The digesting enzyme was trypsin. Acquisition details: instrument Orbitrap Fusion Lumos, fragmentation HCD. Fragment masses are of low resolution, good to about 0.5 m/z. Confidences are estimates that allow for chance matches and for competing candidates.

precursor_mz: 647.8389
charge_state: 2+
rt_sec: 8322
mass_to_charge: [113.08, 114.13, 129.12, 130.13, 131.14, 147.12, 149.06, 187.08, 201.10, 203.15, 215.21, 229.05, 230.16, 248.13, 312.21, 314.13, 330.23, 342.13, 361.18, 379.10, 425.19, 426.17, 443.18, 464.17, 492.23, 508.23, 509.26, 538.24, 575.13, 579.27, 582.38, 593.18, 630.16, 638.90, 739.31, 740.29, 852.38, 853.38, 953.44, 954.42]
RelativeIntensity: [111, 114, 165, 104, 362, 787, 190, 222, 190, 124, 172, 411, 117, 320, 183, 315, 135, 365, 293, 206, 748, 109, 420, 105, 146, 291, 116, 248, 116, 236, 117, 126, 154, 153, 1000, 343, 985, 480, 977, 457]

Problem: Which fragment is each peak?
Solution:
y(1) 147.12
y(2) 248.13
y(3) 361.18
y(4) 508.23
y(5) 579.27
y(6) 739.31
y(7) 852.38
y(8) 953.44
b(1) 114.13
b(2) 229.05
b(3) 342.13
b(4) 443.18
y(1)-H2O 129.12
y(10)-H2O 2+ 582.38
b(4)-H2O 425.19
b(5)-H2O 538.24
a(2) 201.10
a(3) 314.13
p-H2O 2+ 638.90
b(4)-H2O isotope 426.17
y(4) isotope 509.26
y(6) isotope 740.29
y(7) isotope 853.38
y(8) isotope 954.42

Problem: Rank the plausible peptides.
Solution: [Acetyl]-ADLTLC[Carbamidomethyl]AFLTK, secure

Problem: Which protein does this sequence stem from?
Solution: Zinc finger CCCH-type antiviral protein 1-like (Zc3hav1l, Q8BFR1), residues 2 to 12.

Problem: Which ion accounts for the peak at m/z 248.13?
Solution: The ion y(2) accounts for m/z 248.13: the last 2 residues (TK), charge 1+.

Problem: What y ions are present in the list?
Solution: y1, y2, y3, y4, y5, y6, y7 and y8.